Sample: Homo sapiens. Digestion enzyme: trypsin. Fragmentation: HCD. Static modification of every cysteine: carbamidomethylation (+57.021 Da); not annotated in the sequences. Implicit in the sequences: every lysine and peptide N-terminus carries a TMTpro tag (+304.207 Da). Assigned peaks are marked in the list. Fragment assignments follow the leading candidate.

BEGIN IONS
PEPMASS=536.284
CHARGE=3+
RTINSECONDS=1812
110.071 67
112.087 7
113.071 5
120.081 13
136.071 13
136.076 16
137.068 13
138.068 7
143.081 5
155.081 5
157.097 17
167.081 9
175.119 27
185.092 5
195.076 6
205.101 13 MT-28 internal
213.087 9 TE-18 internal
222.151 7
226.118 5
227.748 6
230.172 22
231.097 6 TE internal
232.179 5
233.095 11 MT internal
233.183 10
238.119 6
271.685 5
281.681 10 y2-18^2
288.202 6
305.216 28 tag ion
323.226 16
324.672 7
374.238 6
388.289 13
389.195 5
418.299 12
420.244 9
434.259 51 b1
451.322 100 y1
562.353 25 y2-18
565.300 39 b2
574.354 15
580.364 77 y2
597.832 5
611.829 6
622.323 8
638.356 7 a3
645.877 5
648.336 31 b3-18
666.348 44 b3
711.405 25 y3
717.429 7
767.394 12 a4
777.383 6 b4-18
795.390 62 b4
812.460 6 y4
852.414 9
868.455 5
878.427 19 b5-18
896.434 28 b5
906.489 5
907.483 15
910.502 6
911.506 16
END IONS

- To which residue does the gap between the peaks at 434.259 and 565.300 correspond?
  Gap: 131.041 | Match: methionine (M) | Residue mass: 131.040

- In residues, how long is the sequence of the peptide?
  Length: 8 residues.

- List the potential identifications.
  EMTETMEK (0.99)

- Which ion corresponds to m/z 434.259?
  The ion b1 accounts for m/z 434.259: the first residue (E), charge 1+.

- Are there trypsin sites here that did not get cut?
  Count: 0.

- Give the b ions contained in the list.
  b1, b2, b3, b4 and b5.

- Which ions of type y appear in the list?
  y1, y2, y3 and y4.